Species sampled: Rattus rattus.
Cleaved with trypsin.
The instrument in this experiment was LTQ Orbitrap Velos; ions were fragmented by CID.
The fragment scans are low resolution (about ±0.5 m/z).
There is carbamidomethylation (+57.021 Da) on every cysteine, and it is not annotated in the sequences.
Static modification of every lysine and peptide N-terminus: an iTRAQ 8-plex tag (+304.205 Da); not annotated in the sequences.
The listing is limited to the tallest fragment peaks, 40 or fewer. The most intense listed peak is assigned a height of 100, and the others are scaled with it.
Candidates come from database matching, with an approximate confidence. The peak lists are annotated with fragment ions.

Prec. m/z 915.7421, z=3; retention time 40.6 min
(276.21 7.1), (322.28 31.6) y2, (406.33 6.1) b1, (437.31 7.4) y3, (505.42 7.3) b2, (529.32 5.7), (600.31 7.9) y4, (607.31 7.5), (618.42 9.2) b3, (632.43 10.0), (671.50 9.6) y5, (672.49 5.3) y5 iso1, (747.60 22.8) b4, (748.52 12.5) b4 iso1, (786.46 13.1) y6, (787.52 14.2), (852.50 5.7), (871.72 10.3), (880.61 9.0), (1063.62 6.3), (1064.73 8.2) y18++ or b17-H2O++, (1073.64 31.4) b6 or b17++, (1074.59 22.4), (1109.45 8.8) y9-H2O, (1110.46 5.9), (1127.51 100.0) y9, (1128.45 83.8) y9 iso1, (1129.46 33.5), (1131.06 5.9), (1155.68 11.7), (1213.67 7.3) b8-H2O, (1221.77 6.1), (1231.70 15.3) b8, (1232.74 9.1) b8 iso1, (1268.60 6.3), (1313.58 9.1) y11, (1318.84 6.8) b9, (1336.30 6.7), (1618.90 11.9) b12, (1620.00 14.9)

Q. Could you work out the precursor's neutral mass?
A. The expression (m/z − 1.00728) × 3 evaluates to 2744.204 Da.

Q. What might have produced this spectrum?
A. TVIEYYSASNGEPDEDAYDM[Oxidation]R 99%

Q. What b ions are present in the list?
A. b1, b2, b3, b4, b8, b9 and b12.

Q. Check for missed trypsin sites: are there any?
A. Zero.

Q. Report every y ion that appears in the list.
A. y2, y3, y4, y5, y6, y9 and y11.